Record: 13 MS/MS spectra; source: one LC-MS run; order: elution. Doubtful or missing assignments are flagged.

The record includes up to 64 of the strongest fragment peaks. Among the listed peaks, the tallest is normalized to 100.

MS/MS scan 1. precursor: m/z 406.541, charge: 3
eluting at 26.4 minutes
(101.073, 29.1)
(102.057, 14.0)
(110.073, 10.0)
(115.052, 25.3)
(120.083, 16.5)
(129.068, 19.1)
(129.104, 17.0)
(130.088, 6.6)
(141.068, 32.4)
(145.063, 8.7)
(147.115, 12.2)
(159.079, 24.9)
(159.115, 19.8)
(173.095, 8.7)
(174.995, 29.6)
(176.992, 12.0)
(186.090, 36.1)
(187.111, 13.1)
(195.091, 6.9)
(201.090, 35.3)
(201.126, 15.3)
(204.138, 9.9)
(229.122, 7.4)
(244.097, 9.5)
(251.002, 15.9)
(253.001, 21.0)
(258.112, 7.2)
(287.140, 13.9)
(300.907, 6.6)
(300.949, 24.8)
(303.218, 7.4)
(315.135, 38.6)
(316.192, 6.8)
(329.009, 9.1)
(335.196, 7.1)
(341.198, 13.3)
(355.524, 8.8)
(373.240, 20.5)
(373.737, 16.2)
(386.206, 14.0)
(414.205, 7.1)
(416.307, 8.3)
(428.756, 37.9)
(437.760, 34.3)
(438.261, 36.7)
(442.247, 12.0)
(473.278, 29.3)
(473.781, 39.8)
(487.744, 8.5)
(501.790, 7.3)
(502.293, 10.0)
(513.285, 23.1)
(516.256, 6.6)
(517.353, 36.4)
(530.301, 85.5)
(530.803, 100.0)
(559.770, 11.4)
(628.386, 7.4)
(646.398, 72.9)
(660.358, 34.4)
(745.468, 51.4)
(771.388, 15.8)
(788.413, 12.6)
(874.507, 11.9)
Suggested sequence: VSGN[Deamidated]AQFATHGK (confidence 95%)
Assigned peaks: 101.073 (Imm-Q) | 110.073 (Imm-H) | 120.083 (Imm-F) | 129.104 (y1-H2O) | 130.088 (y1-NH3) | 147.115 (y1) | 159.115 (a2) | 187.111 (b2) | 204.138 (y2) | 341.198 (y3) | 442.247 (y4) | 487.744 (y9 2+) | 513.285 (y5) | 516.256 (y10 2+) | 559.770 (y11 2+) | 660.358 (y6) | 771.388 (y7-NH3) | 788.413 (y7)

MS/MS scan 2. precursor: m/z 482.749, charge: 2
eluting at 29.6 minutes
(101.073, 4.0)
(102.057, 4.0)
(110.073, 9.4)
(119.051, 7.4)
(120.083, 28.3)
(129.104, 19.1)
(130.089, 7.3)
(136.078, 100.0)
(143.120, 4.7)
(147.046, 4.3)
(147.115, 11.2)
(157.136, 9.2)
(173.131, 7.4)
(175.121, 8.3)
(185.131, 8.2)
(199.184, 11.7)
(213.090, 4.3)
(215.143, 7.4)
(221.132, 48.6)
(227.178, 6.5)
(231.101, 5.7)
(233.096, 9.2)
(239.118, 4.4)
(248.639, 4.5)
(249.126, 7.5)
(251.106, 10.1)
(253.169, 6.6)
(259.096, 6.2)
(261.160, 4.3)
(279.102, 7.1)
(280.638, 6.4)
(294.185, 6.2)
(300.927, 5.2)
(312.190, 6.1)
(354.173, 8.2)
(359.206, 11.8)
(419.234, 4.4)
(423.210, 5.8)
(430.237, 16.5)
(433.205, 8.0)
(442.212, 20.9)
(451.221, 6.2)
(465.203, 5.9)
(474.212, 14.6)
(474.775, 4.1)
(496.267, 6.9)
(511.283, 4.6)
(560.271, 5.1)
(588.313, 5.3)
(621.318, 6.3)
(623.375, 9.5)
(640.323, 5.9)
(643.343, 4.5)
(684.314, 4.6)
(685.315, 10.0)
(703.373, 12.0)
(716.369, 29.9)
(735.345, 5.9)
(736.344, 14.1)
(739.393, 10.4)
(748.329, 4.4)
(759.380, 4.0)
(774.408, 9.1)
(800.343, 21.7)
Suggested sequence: TFGASAPGEK (confidence 25%)
Assigned peaks: 120.083 (Imm-F) | 130.089 (y1-NH3) | 147.115 (y1) | 221.132 (a2) | 249.126 (b2) | 423.210 (y9-H2O 2+) | 430.237 (y4) | 716.369 (y8) | 800.343 (b9-H2O)

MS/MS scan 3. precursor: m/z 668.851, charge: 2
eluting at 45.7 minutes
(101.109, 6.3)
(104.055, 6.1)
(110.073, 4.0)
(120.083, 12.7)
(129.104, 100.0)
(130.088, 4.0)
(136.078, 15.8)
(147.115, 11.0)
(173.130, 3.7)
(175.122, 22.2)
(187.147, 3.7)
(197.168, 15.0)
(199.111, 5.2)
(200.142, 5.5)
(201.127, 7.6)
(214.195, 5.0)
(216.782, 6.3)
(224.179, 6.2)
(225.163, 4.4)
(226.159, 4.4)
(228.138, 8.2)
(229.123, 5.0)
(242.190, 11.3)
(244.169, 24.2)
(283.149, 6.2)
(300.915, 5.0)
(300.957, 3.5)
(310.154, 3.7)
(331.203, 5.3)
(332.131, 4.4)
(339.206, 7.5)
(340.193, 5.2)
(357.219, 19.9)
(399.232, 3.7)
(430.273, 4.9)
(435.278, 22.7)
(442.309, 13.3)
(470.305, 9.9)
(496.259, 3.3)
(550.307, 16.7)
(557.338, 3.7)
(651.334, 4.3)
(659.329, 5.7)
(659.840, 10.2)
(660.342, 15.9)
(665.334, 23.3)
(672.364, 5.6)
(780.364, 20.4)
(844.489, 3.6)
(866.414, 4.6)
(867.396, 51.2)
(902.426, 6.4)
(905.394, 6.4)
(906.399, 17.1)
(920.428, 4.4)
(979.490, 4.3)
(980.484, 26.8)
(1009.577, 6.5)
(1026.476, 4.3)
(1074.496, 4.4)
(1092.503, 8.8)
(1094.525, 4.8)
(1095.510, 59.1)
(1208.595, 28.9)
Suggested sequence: KLDISN[Deamidated]DDFIR (confidence 99%)
Assigned peaks: 101.109 (a1) | 120.083 (Imm-F) | 173.130 (IS-CO internal) | 175.122 (y1) | 201.127 (IS internal) | 214.195 (a2) | 224.179 (b2-H2O) | 225.163 (b2-NH3) | 229.123 (LD internal) | 242.190 (b2) | 339.206 (b3-H2O) | 340.193 (b3-NH3) | 357.219 (b3) | 435.278 (y3) | 442.309 (a4) | 470.305 (b4) | 550.307 (y4) | 557.338 (b5) | 659.840 (parent-H2O 2+) | 660.342 (parent-NH3 2+) | 665.334 (y5) | 672.364 (b6) | 780.364 (y6) | 867.396 (y7) | 902.426 (b8) | 980.484 (y8) | 1095.510 (y9) | 1208.595 (y10)

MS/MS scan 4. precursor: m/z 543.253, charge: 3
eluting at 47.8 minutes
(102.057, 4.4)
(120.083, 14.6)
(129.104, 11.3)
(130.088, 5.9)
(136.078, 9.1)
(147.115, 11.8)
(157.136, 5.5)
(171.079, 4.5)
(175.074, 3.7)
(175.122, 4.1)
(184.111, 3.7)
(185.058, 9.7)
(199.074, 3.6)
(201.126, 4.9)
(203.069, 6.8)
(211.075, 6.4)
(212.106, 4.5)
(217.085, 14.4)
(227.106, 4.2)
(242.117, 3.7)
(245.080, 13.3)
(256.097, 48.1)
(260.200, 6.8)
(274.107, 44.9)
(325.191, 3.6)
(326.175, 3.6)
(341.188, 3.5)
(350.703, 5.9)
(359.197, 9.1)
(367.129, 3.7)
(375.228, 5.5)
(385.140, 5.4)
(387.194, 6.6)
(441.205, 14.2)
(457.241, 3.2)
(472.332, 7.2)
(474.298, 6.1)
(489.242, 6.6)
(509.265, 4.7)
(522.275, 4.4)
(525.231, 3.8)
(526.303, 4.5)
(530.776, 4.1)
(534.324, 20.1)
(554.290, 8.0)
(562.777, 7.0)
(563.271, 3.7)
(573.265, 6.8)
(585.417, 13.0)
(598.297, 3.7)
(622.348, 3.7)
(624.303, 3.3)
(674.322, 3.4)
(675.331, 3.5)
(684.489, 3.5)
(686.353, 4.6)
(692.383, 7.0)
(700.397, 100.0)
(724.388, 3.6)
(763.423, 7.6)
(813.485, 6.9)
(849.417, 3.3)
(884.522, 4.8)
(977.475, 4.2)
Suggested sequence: EDNAAFGAYLHM[Oxidation]GGR isolated at M+3 (confidence 60%) / EDN[Deamidated]AAFGAYLHM[Oxidation]GGR isolated at M+2 (confidence 25%)
Assigned peaks (top candidate): 102.057 (a1) | 120.083 (Imm-F) | 136.078 (Imm-Y) | 175.122 (y1) | 217.085 (a2) | 245.080 (b2) | 457.241 (y9-CH4SO 2+) | 489.242 (y9 2+) | 509.265 (y5-CH4SO) | 530.776 (y10-CH4SO 2+) | 562.777 (y10 2+) | 573.265 (y5) | 598.297 (y11 2+) | 622.348 (y6-CH4SO) | 686.353 (y6) | 849.417 (y7) | 977.475 (y9)

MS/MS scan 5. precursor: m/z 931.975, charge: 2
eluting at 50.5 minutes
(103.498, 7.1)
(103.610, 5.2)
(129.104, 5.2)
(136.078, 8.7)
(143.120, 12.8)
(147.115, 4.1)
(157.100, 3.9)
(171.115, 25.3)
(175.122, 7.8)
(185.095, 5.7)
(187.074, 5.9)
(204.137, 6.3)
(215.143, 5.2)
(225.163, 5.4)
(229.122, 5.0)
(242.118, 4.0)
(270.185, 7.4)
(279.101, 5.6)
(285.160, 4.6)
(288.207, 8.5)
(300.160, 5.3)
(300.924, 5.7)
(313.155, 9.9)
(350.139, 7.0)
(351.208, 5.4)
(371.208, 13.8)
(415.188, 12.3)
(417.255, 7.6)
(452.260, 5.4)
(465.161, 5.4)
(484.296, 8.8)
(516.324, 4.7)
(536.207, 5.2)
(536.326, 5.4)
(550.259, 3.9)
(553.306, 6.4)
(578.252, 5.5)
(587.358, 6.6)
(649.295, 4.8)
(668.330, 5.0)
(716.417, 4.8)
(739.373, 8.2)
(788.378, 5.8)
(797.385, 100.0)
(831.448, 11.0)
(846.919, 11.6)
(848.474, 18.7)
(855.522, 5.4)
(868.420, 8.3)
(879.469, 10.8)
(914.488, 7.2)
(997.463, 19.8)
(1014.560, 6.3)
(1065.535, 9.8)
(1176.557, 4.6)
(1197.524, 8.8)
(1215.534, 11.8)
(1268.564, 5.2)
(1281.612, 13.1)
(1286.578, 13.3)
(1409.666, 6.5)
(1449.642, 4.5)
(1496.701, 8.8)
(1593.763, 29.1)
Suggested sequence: GIVPSGAS[Formyl]TGEYEAVELR (confidence 55%) / GIVPSGAST[Formyl]GEYEAVELR (confidence 30%)
Assigned peaks (top candidate): 136.078 (Imm-Y) | 143.120 (a2) | 157.100 (PS-CO internal) | 171.115 (b2) | 175.122 (y1) | 185.095 (PS internal) | 187.074 (AS[Formyl] internal) | 229.122 (VE internal) | 242.118 (PSG internal) | 270.185 (b3) | 288.207 (y2) | 300.160 (EAV internal) | 313.155 (PSGA internal) | 350.139 (GEY internal) | 417.255 (y3) | 516.324 (y4) | 587.358 (y5) | 788.378 (y15-H2O 2+) | 797.385 (y15 2+) | 846.919 (y16 2+) | 879.469 (y7) | 1065.535 (y9) | 1281.612 (y11) | 1409.666 (y13) | 1496.701 (y14) | 1593.763 (y15)

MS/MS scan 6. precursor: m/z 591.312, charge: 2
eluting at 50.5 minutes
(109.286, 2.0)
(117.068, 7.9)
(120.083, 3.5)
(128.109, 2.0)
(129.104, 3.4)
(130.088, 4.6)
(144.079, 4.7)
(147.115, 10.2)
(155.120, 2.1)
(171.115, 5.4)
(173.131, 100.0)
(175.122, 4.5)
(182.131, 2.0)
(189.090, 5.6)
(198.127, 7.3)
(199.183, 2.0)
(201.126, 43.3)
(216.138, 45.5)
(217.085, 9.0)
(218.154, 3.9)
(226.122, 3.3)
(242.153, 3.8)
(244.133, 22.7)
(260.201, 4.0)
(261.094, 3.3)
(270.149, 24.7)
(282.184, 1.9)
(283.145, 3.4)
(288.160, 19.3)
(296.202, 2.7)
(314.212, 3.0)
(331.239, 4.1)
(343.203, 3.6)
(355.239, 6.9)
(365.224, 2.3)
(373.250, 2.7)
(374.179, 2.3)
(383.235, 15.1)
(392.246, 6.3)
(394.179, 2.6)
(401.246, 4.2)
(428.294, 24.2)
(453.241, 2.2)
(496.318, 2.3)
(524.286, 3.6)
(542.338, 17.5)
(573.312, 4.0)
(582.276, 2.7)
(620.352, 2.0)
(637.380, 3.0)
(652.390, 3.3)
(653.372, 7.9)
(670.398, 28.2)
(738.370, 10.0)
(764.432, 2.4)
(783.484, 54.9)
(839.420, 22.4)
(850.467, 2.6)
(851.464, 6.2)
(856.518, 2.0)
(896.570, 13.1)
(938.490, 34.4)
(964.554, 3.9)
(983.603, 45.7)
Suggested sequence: [Carbamidomethyl]-SVVTGVEMFR (confidence 65%)
Assigned peaks: 117.068 (a1) | 120.083 (Imm-F) | 175.122 (y1) | 216.138 (a2) | 226.122 (b2-H2O) | 244.133 (b2) | 343.203 (b3) | 582.276 (y4) | 738.370 (y6) | 839.420 (y7) | 938.490 (y8)

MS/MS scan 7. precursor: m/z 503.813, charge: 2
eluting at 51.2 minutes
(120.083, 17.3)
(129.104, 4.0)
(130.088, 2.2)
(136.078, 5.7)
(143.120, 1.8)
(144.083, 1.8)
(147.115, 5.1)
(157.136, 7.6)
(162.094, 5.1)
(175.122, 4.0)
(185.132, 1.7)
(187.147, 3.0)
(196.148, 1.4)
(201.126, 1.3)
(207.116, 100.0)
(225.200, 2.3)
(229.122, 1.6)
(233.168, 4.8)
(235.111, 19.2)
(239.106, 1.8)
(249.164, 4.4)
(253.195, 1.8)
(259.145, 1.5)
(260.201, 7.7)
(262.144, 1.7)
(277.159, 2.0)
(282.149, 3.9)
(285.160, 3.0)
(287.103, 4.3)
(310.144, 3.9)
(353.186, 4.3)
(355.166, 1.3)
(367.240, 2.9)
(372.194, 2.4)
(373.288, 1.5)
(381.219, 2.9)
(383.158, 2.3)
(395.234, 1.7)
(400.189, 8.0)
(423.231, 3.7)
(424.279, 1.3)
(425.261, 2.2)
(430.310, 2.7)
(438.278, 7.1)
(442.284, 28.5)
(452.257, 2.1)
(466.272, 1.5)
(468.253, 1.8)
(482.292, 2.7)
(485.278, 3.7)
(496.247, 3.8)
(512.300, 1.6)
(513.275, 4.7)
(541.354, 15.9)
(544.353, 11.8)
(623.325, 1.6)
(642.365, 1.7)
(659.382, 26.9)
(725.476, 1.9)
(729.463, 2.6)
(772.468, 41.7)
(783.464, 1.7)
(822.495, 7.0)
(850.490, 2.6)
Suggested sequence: AID[Dehydrated]ALVPIGR (confidence 90%)
Assigned peaks: 157.136 (a2) | 175.122 (y1) | 185.132 (b2) | 282.149 (b3) | 353.186 (b4) | 425.261 (y4-NH3) | 438.278 (a5) | 442.284 (y4) | 466.272 (b5) | 541.354 (y5) | 725.476 (y7) | 822.495 (y8)

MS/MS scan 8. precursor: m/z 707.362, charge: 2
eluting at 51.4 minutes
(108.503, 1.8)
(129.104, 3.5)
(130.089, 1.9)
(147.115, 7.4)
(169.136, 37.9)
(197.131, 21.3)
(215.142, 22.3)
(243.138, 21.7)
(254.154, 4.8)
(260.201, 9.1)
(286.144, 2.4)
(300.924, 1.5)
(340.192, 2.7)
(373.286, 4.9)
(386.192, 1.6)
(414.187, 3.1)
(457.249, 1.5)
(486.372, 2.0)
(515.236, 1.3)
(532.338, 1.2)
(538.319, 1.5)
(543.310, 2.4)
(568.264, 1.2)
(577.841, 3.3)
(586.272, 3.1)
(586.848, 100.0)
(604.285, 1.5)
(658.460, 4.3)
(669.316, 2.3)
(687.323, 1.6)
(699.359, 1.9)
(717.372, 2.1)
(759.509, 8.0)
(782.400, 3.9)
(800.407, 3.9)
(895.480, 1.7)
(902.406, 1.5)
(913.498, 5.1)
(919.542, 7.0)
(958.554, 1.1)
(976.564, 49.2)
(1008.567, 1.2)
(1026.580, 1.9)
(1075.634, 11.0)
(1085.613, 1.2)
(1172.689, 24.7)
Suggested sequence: unknown

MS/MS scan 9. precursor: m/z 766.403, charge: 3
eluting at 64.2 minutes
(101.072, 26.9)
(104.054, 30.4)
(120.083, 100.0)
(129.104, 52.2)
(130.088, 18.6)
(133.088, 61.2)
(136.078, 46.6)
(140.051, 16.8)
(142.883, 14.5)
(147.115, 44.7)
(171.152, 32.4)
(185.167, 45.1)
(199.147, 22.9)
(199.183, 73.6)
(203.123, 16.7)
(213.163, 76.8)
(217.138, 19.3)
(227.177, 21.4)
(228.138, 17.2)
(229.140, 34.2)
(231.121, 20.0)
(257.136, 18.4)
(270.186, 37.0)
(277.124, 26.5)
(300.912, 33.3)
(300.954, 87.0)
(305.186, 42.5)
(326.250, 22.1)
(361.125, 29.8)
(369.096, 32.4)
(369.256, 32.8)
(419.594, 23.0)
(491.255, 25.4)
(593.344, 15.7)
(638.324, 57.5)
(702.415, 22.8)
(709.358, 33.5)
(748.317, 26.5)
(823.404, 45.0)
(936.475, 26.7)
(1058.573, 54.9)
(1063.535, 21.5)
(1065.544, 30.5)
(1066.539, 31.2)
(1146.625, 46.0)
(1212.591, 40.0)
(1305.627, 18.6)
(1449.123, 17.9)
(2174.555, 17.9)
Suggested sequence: LVIWNGPM[Oxidation]GVFELNAFADGTK isolated at M+2 (confidence 65%) / LVIW[Oxidation]NGPMGVFELNAFADGTK isolated at M+2 (confidence 25%)
Assigned peaks (top candidate): 104.054 (Imm-M) | 120.083 (Imm-F) | 129.104 (y1-H2O) | 130.088 (y1-NH3) | 147.115 (y1) | 185.167 (a2) | 213.163 (b2) | 305.186 (y3) | 326.250 (b3) | 491.255 (y5) | 638.324 (y6) | 709.358 (y7) | 823.404 (y8) | 936.475 (y9) | 1065.544 (y10) | 1066.539 (b10-NH3) | 1212.591 (y11)

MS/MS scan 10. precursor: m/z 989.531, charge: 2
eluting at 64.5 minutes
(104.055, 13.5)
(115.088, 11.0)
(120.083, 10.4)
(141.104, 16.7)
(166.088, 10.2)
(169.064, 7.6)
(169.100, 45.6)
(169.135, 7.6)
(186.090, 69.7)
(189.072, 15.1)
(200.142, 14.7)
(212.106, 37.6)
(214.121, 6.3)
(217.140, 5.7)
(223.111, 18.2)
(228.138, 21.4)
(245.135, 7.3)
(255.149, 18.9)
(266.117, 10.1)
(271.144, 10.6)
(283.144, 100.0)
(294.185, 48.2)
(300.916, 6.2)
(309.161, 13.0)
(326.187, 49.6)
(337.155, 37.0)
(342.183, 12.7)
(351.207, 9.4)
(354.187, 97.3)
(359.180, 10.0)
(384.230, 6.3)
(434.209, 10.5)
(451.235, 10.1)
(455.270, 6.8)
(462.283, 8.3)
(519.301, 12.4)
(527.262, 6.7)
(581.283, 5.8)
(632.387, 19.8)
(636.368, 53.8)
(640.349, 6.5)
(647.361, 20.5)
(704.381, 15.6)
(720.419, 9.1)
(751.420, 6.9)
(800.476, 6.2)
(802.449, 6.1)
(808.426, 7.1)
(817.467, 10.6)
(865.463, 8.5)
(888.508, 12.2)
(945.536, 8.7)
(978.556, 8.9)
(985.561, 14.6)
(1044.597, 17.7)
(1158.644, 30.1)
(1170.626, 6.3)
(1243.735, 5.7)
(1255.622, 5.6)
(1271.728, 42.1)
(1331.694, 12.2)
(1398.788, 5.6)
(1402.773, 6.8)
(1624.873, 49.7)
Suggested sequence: ANPAPPVGPALGQAGVNIMGF (confidence 99%)
Assigned peaks: 104.055 (Imm-M) | 120.083 (Imm-F) | 166.088 (y1) | 169.064 (b2-NH3) | 186.090 (b2) | 223.111 (y2) | 228.138 (AGV internal) | 255.149 (a3) | 266.117 (b3-NH3) | 271.144 (GVN internal) | 283.144 (b3) | 294.185 (PPV internal) | 337.155 (b4-NH3) | 342.183 (AGVN internal) | 351.207 (PPVG internal) | 359.180 (NIM internal) | 384.230 (GVNI internal) | 434.209 (b5-NH3) | 451.235 (b5) | 519.301 (PAPPVG internal) | 581.283 (y5) | 647.361 (b7) | 704.381 (b8) | 985.561 (b11) | 1331.694 (y14)

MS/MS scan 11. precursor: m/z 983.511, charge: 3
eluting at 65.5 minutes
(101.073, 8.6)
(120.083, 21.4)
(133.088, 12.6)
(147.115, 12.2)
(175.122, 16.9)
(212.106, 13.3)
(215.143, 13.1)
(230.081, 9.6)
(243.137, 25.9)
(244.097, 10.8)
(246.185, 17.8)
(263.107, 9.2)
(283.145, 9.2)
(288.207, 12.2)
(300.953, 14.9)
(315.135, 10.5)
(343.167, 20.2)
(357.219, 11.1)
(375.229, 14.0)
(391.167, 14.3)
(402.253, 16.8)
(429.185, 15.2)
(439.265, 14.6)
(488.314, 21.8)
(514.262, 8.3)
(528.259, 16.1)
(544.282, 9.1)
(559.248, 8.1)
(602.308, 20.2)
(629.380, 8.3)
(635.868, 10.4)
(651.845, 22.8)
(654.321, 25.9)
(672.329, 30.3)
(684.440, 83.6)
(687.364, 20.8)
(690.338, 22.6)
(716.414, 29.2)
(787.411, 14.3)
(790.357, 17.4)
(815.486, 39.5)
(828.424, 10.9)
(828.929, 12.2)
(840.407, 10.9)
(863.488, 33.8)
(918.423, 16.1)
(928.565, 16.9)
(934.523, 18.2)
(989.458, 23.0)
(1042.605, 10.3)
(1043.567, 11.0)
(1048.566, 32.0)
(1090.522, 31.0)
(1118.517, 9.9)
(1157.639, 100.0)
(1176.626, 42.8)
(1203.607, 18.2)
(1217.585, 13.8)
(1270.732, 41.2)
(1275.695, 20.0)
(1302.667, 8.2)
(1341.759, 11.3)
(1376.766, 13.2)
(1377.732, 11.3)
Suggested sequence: IESTTGTPAMEVFDQAIN[Deamidated]NIMPVLEVK (confidence 95%)
Assigned peaks: 101.073 (Imm-Q) | 120.083 (Imm-F) | 147.115 (y1) | 215.143 (a2) | 230.081 (N[Deamidated]N internal) | 243.137 (b2) | 244.097 (DQ internal) | 246.185 (y2) | 263.107 (FD internal) | 315.135 (DQA internal) | 343.167 (IN[Deamidated]N internal) | 357.219 (y3-H2O) | 375.229 (y3) | 391.167 (FDQ internal) | 429.185 (PAME internal) | 488.314 (y4) | 514.262 (b5-H2O) | 528.259 (PAMEV internal) | 635.868 (y11 2+) | 672.329 (b7-H2O) | 684.440 (y6) | 690.338 (b7) | 815.486 (y7) | 928.565 (y8) | 1042.605 (y9) | 1090.522 (a11) | 1118.517 (b11) | 1157.639 (y10) | 1217.585 (b12) | 1270.732 (y11) | 1341.759 (y12)

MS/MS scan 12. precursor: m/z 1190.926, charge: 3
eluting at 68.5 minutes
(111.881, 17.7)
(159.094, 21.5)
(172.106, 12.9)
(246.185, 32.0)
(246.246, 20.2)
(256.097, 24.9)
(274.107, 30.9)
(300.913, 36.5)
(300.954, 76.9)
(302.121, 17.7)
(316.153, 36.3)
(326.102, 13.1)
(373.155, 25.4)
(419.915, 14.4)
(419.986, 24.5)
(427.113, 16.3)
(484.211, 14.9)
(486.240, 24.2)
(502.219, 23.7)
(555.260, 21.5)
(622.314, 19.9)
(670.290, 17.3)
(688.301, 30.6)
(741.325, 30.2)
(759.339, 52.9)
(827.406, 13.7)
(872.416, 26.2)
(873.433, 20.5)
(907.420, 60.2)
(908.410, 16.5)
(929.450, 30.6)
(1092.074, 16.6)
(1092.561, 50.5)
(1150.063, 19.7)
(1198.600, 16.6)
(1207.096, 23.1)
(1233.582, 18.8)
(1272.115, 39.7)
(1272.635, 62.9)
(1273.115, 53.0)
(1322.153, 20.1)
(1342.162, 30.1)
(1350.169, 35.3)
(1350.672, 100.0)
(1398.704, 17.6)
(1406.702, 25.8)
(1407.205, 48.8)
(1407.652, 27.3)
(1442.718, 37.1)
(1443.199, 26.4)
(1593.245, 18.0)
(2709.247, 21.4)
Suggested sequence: DASLDWALGVMNN[Deamidated]GNTVINHLTNLVGNNSSSDVK (confidence 35%) / DASLDWALGVMNNGNTVINHLTN[Deamidated]LVGNNSSSDVK (confidence 15%) / DASLDWALGVMNNGNTVIN[Deamidated]HLTNLVGNNSSSDVK (confidence 15%) / DASLDWALGVMNNGN[Deamidated]TVINHLTNLVGNNSSSDVK (confidence 10%)
Assigned peaks (top candidate): 159.094 (Imm-W) | 172.106 (y3-H2O 2+) | 246.185 (y2) | 256.097 (b3-H2O) | 274.107 (b3) | 316.153 (SLD internal) | 373.155 (DWA internal) | 484.211 (b5-H2O) | 486.240 (LDWA internal) | 502.219 (b5) | 622.314 (y6) | 670.290 (b6-H2O) | 688.301 (b6) | 741.325 (b7-H2O) | 759.339 (b7) | 872.416 (b8) | 907.420 (y9) | 929.450 (b9) | 1092.074 (y21 2+) | 1272.115 (y24 2+) | 1350.169 (y26 2+) | 1350.672 (y26 2+ M+1) | 1406.702 (y27 2+) | 1407.205 (y27 2+ M+1)

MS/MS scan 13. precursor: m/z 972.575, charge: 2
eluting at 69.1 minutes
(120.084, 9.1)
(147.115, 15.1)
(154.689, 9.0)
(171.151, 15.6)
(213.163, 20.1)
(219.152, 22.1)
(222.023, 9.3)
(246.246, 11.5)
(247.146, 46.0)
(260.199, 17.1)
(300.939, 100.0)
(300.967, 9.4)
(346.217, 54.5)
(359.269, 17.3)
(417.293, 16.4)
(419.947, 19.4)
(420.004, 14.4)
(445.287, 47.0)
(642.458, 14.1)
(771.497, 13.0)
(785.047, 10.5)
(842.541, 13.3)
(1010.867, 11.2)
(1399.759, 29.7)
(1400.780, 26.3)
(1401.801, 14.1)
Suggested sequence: FVVVVGEEELAEGLIVIK isolated at M+1 (confidence 99%)
Assigned peaks: 120.084 (Imm-F) | 147.115 (y1) | 213.163 (IV internal) | 219.152 (a2) | 247.146 (b2) | 260.199 (y2) | 346.217 (b3) | 359.269 (y3) | 445.287 (b4) | 642.458 (y6) | 771.497 (y7) | 842.541 (y8) | 1399.759 (y13)

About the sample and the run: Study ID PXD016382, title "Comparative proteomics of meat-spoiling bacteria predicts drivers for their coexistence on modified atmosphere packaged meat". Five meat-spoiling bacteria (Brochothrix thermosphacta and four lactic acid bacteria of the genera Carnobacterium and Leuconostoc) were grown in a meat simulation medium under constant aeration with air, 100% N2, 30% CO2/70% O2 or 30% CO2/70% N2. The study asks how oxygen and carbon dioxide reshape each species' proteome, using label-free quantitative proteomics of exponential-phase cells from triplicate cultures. Experimental condition: material: bacterial cells; medium: meat simulation medium; time: exponential growth phase. Protein digestion was performed with trypsin. Instrument: Q Exactive HF-X; fragmentation: HCD.